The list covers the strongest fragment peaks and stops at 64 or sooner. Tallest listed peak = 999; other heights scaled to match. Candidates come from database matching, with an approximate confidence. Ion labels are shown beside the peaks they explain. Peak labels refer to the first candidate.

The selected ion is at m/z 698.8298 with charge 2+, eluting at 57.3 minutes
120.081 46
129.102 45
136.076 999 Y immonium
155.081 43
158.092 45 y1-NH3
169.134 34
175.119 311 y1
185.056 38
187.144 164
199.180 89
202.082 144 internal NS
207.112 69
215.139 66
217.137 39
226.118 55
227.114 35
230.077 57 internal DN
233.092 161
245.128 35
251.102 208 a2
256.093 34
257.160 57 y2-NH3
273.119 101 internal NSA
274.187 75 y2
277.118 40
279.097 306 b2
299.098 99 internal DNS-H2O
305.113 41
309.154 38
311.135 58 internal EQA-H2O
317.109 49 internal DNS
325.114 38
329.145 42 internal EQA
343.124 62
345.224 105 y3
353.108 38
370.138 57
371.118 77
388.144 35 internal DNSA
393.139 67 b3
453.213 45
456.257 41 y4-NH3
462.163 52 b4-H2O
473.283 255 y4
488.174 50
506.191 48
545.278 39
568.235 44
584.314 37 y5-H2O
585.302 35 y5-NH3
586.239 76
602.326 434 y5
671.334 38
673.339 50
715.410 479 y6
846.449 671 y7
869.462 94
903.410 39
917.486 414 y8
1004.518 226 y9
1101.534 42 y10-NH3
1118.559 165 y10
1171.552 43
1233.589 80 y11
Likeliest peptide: YDNSAMIEQAVR - firm
Monoisotopic mass: 1395.6453 Da
Precursor error: -0.2 ppm
Cleavages seen: 11 of 11
Protein's organism: Proteus mirabilis
Measured neutral mass: 1395.645 Da
Stretches of unproven order: none

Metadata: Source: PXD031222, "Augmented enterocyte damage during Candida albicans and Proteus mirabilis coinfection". The study covers Candida albicans and Proteus mirabilis HI4320. Experimental condition: strain: HI4320; medium: KBM cell culture medium; treatment: none (unconditioned medium); time: 5 h. The proteins underwent trypsin digestion. Data acquired on Q Exactive HF.